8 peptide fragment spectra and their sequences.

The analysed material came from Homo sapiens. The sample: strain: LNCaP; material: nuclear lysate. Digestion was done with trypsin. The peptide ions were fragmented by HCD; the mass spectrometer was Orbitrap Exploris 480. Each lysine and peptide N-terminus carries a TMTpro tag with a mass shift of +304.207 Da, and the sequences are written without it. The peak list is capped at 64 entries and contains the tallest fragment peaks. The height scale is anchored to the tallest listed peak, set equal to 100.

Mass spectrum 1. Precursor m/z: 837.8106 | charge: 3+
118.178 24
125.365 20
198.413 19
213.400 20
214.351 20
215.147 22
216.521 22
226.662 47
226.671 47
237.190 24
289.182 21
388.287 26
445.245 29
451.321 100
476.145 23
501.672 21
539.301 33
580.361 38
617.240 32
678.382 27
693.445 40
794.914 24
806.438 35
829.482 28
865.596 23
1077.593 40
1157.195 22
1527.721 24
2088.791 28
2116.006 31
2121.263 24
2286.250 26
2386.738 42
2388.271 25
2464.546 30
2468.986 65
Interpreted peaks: 451.321 is y1, 580.361 is y2, 693.445 is y3, 678.382 is b3, 806.438 is b4, 1077.593 is b7
Shortlist:
* EMLQTLGLASIDELIEK - 90%
Theoretical neutral mass: 2510.4163 Da
From protein: Glycine dehydrogenase (decarboxylating), mitochondrial (GLDC, P23378)
Taxon: Homo sapiens
Precursor neutral mass: 2510.410 Da
Residues whose order the peaks leave open: E1-L3, T5-G7, L8-L14

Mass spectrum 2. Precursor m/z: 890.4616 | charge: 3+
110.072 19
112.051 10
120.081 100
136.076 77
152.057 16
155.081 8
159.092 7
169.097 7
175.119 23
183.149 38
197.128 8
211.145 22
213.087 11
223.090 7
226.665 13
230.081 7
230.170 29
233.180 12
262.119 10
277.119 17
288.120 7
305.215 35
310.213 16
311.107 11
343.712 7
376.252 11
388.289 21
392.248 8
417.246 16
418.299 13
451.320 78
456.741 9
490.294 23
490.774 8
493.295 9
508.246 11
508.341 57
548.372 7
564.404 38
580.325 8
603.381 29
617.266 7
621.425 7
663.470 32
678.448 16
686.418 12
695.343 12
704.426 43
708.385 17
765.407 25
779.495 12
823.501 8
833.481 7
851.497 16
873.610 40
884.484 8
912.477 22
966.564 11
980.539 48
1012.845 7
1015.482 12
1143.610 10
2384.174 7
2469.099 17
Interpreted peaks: 451.320 is y1, 508.341 is y2, 621.425 is y3, 678.448 is y4, 779.495 is y5, 392.248 is b1, 493.295 is b2, 580.325 is b3, 708.385 is b4, 765.407 is b5, 912.477 is b6, 1015.482 is b7, 884.484 is a6, 288.120 is internal-GET, 120.081 is immonium F, 305.215 is intact tag
Shortlist:
* STSQGFCFNILCVGETGIGK - 99%
Theoretical neutral mass: 2668.3850 Da
From protein: Septin-11 (SEPTIN11, Q9NVA2)
Taxon: Homo sapiens
Precursor neutral mass: 2668.363 Da
Residues whose order the peaks leave open: F8-E15

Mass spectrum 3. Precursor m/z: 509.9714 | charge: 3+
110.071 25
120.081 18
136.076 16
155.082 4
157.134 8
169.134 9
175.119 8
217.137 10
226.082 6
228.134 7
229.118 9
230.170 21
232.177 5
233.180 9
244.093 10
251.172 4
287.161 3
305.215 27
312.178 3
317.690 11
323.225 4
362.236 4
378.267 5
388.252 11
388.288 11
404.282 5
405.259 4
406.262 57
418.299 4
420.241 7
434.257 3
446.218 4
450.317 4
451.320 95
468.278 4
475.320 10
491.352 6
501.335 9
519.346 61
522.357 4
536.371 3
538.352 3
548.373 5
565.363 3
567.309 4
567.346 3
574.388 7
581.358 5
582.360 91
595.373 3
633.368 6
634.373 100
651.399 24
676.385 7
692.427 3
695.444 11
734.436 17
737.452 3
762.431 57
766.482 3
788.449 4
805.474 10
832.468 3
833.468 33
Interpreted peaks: 451.320 is y1, 582.360 is y2, 695.444 is y3, 766.482 is y4, 406.262 is b1, 519.346 is b2, 634.373 is b3, 762.431 is b4, 833.468 is b5, 501.335 is b2-H2O, 378.267 is a1, 491.352 is a2, 734.436 is a4, 805.474 is a5, 229.118 is internal-LD, 244.093 is internal-DQ, 305.215 is intact tag
Shortlist:
* TLDQAIMK - 99%
Theoretical neutral mass: 1526.8987 Da
From protein: DNA repair protein RAD50 (RAD50, Q92878)
Taxon: Homo sapiens
Precursor neutral mass: 1526.892 Da
Residues whose order the peaks leave open: none

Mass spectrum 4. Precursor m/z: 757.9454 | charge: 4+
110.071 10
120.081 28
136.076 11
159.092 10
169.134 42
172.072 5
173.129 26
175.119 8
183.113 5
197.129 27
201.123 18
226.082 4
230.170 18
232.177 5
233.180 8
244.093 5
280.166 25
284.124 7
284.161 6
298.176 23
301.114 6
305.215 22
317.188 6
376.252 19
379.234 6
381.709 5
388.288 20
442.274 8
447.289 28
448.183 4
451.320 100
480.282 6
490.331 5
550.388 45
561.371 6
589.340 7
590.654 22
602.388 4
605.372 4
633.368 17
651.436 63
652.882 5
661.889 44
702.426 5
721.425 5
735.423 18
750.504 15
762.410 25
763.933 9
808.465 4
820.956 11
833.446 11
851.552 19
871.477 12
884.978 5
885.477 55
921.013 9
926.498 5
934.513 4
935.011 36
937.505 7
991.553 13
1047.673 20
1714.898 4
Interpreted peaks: 451.320 is y1, 550.388 is y2, 651.436 is y3, 750.504 is y4, 851.552 is y5, 1047.673 is y7, 376.252 is b1, 447.289 is b2, 633.368 is b3, 762.410 is b4, 833.446 is b5, 661.889 is b7^2, 735.423 is b8^2, 763.933 is b9^2, 820.956 is b10^2, 885.477 is b11^2, 935.011 is b12^2, 991.553 is b13^2, 652.882 is b7-H2O^2, 926.498 is b12-NH3^2, 605.372 is a3, 169.134 is internal-PV-CO, 172.072 is internal-GN, 173.129 is internal-VT-CO, 183.113 is internal-VT-H2O, 197.129 is internal-PV, 201.123 is internal-VT, 226.082 is internal-NE-H2O, 244.093 is internal-NE, 280.166 is internal-PVT-H2O, 298.176 is internal-PVT, 301.114 is internal-GNE, 448.183 is internal-FGNE, 490.331 is internal-GK, 561.371 is internal-AGK, 120.081 is immonium F, 159.092 is immonium W, 305.215 is intact tag
Shortlist:
* AAWEAGKFGNEVIPVTVTVK - 99%
Theoretical neutral mass: 3027.7579 Da
From protein: Acetyl-CoA acetyltransferase, mitochondrial (ACAT1, P24752)
Taxon: Homo sapiens
Precursor neutral mass: 3027.752 Da
Residues whose order the peaks leave open: G6-K7, P14-V15

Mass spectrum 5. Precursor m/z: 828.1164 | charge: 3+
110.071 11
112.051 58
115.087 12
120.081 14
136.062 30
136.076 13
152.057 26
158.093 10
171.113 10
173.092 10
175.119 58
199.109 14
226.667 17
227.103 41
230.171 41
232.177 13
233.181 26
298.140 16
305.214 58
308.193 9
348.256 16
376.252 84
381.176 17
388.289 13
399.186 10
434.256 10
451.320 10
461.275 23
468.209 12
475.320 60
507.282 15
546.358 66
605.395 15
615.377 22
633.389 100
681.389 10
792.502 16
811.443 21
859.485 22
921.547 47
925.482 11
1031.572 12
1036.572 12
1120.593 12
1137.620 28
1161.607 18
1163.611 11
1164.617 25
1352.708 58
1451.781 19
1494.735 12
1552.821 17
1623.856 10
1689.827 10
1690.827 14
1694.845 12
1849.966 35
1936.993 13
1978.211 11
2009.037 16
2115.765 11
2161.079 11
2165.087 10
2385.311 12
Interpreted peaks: 175.119 is y1, 792.502 is y4, 921.547 is y5, 461.275 is y5^2, 1036.572 is y6, 1137.620 is y7, 1352.708 is y9, 1451.781 is y10, 1552.821 is y11, 1623.856 is y12, 1849.966 is y14, 925.482 is y14^2, 1936.993 is y15, 376.252 is b1, 475.320 is b2, 546.358 is b3, 633.389 is b4, 859.485 is b6, 1031.572 is b8, 158.093 is y1-NH3, 1120.593 is y7-NH3, 615.377 is b4-H2O, 348.256 is a1, 605.395 is a4, 171.113 is internal-VA, 173.092 is internal-AT, 199.109 is internal-PE-CO, 227.103 is internal-PE, 298.140 is internal-PEA, 399.186 is internal-PEAT, 305.214 is intact tag
Shortlist:
* AVASPEATVSQTDENKAR - 99%
Theoretical neutral mass: 2481.3320 Da
Precursor neutral mass: 2481.327 Da
Residues whose order the peaks leave open: P5-E6, S10-Q11, N15-A17

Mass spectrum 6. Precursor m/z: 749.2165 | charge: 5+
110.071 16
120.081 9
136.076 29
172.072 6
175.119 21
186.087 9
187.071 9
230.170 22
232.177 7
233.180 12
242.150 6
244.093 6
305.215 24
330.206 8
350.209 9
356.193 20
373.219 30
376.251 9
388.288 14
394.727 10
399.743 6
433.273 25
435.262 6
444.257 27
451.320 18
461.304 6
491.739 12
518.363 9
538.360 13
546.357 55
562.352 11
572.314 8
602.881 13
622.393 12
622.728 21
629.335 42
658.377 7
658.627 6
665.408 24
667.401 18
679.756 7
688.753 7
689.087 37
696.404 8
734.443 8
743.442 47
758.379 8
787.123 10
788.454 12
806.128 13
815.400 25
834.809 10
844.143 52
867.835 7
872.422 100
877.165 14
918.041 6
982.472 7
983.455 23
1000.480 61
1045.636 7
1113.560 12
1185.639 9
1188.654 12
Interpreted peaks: 175.119 is y1, 373.219 is y3, 444.257 is y4, 572.314 is y5, 629.335 is y6, 758.379 is y7, 815.400 is y8, 872.422 is y9, 1000.480 is y10, 1113.560 is y11, 376.251 is b1, 433.273 is b2, 546.357 is b3, 538.360 is b5^2, 602.881 is b6^2, 667.401 is b7^2, 622.393 is b9^3, 665.408 is b10^3, 689.087 is b11^3, 743.442 is b12^3, 787.123 is b13^3, 806.128 is b14^3, 844.143 is b15^3, 877.165 is b16^3, 356.193 is y3-NH3, 982.472 is y10-H2O, 983.455 is y10-NH3, 491.739 is y10-H2O^2, 518.363 is a3, 172.072 is internal-GN, 186.087 is internal-QG, 187.071 is internal-GE, 242.150 is internal-LQ, 244.093 is internal-GGE, 562.352 is internal-KE, 136.076 is immonium Y, 305.215 is intact tag, 622.728 is b9^3+i
Shortlist:
* AGIPKEEVKEAYMGNVLQGGEGQAPTR - 99%
Theoretical neutral mass: 3741.0341 Da
From protein: Acetyl-CoA acetyltransferase, mitochondrial (ACAT1, P24752)
Taxon: Homo sapiens
Precursor neutral mass: 3741.046 Da
Residues whose order the peaks leave open: P4-K5, V8-K9, P25-T26

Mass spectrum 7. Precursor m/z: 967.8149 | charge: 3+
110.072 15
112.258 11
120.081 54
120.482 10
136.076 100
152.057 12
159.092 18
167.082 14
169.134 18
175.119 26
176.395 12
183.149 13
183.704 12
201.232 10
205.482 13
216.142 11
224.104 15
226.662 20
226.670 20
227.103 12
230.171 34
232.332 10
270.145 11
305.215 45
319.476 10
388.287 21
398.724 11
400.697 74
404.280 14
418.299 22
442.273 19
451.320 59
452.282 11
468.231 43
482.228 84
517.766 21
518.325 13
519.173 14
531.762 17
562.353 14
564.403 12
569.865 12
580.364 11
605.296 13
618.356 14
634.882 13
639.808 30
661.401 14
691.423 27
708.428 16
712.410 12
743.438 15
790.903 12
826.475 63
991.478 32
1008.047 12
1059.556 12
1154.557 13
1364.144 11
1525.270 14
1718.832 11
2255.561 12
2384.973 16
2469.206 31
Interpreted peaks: 175.119 is y1, 826.475 is y8, 639.808 is y12^2, 442.273 is b1, 400.697 is b5^2, 482.228 is b6^2, 531.762 is b7^2, 605.296 is b8^2, 110.072 is immonium H, 120.081 is immonium F, 136.076 is immonium Y, 305.215 is intact tag
Shortlist:
* HGGEDYVFSLLTGYCEPPTGVSLR - 90%
Theoretical neutral mass: 2900.4339 Da
From protein: Cytochrome c1, heme protein, mitochondrial (CYC1, P08574)
Taxon: Homo sapiens
Precursor neutral mass: 2900.423 Da
Residues whose order the peaks leave open: G2-D5, S9-T12, G13-E16, P17-L23

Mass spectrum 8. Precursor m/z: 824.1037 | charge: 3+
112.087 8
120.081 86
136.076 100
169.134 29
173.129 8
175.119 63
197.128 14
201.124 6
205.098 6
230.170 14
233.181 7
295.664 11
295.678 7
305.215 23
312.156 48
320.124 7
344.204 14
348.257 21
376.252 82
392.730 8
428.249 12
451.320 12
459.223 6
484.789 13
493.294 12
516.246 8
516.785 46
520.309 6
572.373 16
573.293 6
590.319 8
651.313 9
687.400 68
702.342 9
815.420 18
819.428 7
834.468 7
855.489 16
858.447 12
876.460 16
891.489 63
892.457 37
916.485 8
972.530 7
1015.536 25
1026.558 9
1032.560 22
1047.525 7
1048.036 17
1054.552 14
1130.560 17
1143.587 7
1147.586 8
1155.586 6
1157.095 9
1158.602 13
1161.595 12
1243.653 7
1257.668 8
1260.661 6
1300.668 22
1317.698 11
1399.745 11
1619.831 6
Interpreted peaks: 175.119 is y1, 590.319 is y4, 295.664 is y4^2, 1032.560 is y8, 516.785 is y8^2, 1147.586 is y9, 1260.661 is y10, 1317.698 is y11, 892.457 is y15^2, 1048.036 is y18^2, 376.252 is b1, 572.373 is b3, 687.400 is b4, 834.468 is b5, 891.489 is b6, 1054.552 is b7, 573.293 is y4-NH3, 702.342 is y5-NH3, 815.420 is y6-NH3, 1015.536 is y8-NH3, 1130.560 is y9-NH3, 1243.653 is y10-NH3, 1300.668 is y11-NH3, 1399.745 is y12-NH3, 1619.831 is y14-NH3, 348.257 is a1, 1026.558 is a7, 169.134 is internal-PV-CO, 173.129 is internal-SI-CO, 197.128 is internal-PV, 201.124 is internal-SI, 205.098 is internal-FG, 312.156 is internal-PVD, 320.124 is internal-DFG, 459.223 is internal-PVDF, 516.246 is internal-PVDFG, 112.087 is immonium R-NH3, 120.081 is immonium F, 136.076 is immonium Y, 305.215 is intact tag
Shortlist:
* APVDFGYVGIDSILEQMRR - 99%
Theoretical neutral mass: 2469.3011 Da
From protein: Septin-9 (SEPTIN9, Q9UHD8)
Taxon: Homo sapiens
Precursor neutral mass: 2469.289 Da
Residues whose order the peaks leave open: P2-V3, S12-E15, Q16-R18